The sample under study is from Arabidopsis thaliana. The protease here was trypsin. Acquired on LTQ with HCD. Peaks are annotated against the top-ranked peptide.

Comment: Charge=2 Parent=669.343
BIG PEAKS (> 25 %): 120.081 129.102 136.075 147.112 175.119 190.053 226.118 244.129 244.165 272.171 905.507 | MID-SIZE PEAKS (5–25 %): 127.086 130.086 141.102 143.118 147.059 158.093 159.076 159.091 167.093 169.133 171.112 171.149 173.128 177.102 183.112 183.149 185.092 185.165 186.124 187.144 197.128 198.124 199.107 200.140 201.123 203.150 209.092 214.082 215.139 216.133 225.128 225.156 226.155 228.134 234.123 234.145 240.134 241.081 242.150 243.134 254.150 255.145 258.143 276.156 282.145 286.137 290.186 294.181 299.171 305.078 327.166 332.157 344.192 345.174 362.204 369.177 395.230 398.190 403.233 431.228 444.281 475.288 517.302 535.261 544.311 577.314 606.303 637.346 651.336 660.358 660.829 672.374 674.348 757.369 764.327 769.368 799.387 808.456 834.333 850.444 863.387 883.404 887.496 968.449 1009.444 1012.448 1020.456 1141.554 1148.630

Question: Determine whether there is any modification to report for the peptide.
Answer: Yes, list acetylation on the N-terminus and oxidation on M1.

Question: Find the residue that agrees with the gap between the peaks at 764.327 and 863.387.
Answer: Between the peaks lies a gap of 99.060, matching valine (V), for which the residue mass is 99.068.

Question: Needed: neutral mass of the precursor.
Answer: First m/z − 1.00728, then × 2: 1336.671 Da.

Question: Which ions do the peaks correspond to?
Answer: 120.081 [imm(F)] | 129.102 [y1-18] | 130.086 [y1-17] | 147.112 [y1] | 190.053 [b1] | 216.133 [y2-18] | 234.145 [y2] | 241.081 [b2-64] | 305.078 [b2] | 332.157 [internal PSF] | 344.192 [y3-18] | 345.174 [y3-17] | 362.204 [y3] | 369.177 [b3-64] | 431.228 [internal PSFV] | 475.288 [y4] | 517.302 [y9(2+)] | 544.311 [internal PSFVI] | 637.346 [precursor-64(2+)] | 660.829 [precursor-17(2+)] | 672.374 [internal PSFVIQ] | 764.327 [b6] | 808.456 [y7] | 863.387 [b7] | 887.496 [y8-18] | 905.507 [y8] | 1148.630 [y10]

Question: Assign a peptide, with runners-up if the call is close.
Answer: (ac)-M(ox)DKPSFVIQSK
How sure: very strong